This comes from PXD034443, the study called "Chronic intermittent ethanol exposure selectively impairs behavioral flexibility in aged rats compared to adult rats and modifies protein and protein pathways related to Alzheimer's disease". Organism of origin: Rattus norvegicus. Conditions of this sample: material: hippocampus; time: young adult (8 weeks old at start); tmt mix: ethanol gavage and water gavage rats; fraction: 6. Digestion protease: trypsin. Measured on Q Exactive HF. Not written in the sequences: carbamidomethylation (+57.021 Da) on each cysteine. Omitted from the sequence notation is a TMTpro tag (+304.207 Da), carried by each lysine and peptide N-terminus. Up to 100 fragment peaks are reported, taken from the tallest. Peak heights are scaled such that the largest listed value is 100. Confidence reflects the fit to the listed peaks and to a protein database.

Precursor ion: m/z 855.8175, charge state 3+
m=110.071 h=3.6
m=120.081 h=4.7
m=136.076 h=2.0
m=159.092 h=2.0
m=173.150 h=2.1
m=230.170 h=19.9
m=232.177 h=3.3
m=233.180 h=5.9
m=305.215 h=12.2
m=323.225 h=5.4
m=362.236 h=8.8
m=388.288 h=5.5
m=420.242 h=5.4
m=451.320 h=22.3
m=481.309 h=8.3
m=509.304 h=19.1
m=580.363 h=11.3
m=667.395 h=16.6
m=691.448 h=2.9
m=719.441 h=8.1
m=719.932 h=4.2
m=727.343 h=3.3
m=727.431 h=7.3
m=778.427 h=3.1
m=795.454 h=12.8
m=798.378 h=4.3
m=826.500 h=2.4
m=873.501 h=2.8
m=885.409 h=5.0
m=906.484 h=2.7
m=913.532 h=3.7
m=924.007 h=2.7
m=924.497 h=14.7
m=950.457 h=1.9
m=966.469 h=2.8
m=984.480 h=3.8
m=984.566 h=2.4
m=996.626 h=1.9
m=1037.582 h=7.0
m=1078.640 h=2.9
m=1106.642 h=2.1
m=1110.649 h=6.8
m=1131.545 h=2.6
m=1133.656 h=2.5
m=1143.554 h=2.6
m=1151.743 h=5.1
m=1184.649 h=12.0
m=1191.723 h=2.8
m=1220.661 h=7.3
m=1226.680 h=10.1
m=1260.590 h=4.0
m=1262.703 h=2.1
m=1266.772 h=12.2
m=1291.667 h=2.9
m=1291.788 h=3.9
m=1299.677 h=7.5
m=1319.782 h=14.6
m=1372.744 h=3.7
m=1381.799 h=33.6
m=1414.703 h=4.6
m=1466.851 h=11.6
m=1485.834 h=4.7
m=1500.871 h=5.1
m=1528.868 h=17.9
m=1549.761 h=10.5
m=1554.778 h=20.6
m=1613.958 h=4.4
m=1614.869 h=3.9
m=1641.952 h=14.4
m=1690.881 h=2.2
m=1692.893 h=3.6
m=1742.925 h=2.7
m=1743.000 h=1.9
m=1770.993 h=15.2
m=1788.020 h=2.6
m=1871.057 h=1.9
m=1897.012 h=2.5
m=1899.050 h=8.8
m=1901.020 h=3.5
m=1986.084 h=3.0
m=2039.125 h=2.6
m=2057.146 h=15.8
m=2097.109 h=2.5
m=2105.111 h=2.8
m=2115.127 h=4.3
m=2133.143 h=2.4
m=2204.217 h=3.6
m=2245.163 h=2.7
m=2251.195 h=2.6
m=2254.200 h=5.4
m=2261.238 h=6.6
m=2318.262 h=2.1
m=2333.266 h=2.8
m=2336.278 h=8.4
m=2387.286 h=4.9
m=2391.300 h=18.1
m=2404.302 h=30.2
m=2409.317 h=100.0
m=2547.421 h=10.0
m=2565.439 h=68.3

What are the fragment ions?
451.320 is y1, 580.363 is y2, 667.395 is y3, 795.454 is y4, 924.497 is y5, 1037.582 is y6, 1184.649 is y7, 1299.677 is y8, 1414.703 is y9, 924.007 is y10++, 2057.146 is y12, 2204.217 is y13, 362.236 is b1, 509.304 is b2, 719.441 is b4, 1151.743 is b5, 1266.772 is b6, 1381.799 is b7, 1528.868 is b8, 1641.952 is b9, 1770.993 is b10, 1899.050 is b11, 1986.084 is b12, 2115.127 is b13, 778.427 is y4-NH3, 906.484 is y5-H2O, 2039.125 is y12-H2O, 2097.109 is b13-H2O, 481.309 is a2, 691.448 is a4, 1500.871 is a8, 1613.958 is a9, 1743.000 is a10, 1871.057 is a11, 2565.439 is parent, 873.501 is internal PIKDD, 120.081 is imm(F), 305.215 is whole tag

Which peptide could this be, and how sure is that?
{"GFPIKDDFLEQSEK": 0.99}

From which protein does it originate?
Serpin family F member 2 (Serpinf2, A0A8I6AQI7), residues 241 to 254.

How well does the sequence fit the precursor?
The deviation from the calculated m/z of 855.8175 is 0.0 ppm.

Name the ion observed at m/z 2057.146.
The signal at m/z 2057.146 is annotated y12: the last 12 residues (PIKDDFLEQSEK), charge 1+.

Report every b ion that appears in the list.
b1, b2, b4, b5, b6, b7, b8, b9, b10, b11, b12 and b13.